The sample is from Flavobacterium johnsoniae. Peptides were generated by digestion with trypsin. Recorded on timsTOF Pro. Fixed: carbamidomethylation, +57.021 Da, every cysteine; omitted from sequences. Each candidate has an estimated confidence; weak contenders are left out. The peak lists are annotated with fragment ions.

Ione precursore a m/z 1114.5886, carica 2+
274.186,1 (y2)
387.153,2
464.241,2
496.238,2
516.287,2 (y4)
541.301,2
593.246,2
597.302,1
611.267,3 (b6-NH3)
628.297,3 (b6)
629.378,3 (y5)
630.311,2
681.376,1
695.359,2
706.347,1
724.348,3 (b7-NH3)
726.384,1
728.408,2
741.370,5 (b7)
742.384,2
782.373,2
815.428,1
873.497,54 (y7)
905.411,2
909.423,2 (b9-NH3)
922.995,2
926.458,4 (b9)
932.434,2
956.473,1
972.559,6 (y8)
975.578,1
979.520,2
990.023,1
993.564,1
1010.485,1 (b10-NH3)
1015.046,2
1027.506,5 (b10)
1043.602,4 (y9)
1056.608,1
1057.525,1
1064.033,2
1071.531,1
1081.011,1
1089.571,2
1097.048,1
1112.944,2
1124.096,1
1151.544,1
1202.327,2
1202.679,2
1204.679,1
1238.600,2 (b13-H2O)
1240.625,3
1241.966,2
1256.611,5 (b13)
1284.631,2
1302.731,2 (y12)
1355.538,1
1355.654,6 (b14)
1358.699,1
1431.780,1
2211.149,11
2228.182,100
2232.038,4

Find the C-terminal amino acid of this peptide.
Arginine, i.e. R.

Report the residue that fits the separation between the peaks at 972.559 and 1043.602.
A difference of 71.043 is observed; it matches alanine (A), residue mass 71.037.

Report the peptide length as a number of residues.
It contains 21 residues.

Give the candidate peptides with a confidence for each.
AEALNELGQTSAAVPFLNQVR
Confidence: secure